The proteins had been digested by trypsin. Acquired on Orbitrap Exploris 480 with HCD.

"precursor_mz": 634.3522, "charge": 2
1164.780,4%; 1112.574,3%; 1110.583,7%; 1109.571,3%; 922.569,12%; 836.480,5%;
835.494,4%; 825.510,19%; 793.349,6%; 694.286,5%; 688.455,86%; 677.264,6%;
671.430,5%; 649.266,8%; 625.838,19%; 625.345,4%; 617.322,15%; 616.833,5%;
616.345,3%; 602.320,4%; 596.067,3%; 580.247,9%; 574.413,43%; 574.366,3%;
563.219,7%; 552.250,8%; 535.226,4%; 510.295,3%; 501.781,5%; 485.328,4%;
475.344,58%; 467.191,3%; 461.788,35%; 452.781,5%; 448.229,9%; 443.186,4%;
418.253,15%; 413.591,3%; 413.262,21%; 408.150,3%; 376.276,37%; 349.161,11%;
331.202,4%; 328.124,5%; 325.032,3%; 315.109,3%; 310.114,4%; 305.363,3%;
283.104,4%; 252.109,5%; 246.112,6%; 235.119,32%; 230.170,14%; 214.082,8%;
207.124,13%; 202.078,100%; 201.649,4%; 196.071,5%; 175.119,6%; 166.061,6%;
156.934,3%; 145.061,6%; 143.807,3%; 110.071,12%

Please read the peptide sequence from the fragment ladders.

Precursor m/z = 634.3522, charge = 2+, neutral mass = 1266.690 Da.

The y ladder begins at 19.018 (water plus a proton) and is read from the C-terminus:
y1 376.276: +357.258 = K(+229.16)
y2 475.344: +99.068 = V
y3 574.413: +99.069 = V
y4 688.455: +114.042 = N
y5 825.510: +137.055 = H
y6 922.569: +97.059 = P
The last y ion falls 345.13 short of MH+, which corresponds to an unassigned stretch

The b-ion series, read from the N-terminus, with a start of 1.007 (one proton):
b2 145.061: +144.054 = a gap, perhaps G + S
b(n) 443.186: +298.125 = an unassigned stretch
b(n) 580.247: +137.061 = H
b(n) 694.286: +114.039 = N
b(n) 793.349: +99.063 = V
From the last b ion to the whole peptide (MH+, less water): 456.34 = a gap, perhaps K(+229.16) + V

Given the precursor mass, the b ion at 145.061 and the y ion at 922.569 break bonds that are 201.07 apart: a gap, perhaps N + S

Result: [144.054][201.07]PHNVVK[+229.1629], incomplete where a mass is shown.

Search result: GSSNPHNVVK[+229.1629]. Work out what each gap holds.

GS weighs 144.053, for the gap of 144.054.
SN weighs 201.075, for the gap of 201.07.
Its calculated mass is 1266.688 Da, and the precursor gives 1266.690.

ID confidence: 0.99
Interpreted peaks: 688.455 -> y4, 475.344 -> y2, 574.413 -> y3, 376.276 -> y1, 461.788 -> y6++, 235.119 -> PH internal, 413.262 -> y5++, 625.838 -> precursor-NH3++, 825.510 -> y5, 230.170 -> tag ion, 207.124 -> PH-CO internal, 110.071 -> immonium H, 922.569 -> y6, 349.161 -> NPH internal, 448.229 -> PHNV internal, 580.247 -> b6, 552.250 -> a6, 214.082 -> b3-H2O, 563.219 -> b6-NH3, 145.061 -> b2, 677.264 -> b7-NH3, 793.349 -> b8, 252.109 -> HN internal, 328.124 -> b4-H2O, 671.430 -> y4-NH3, 694.286 -> b7, 625.345 -> precursor-H2O++, 443.186 -> b5, 510.295 -> y7-NH3++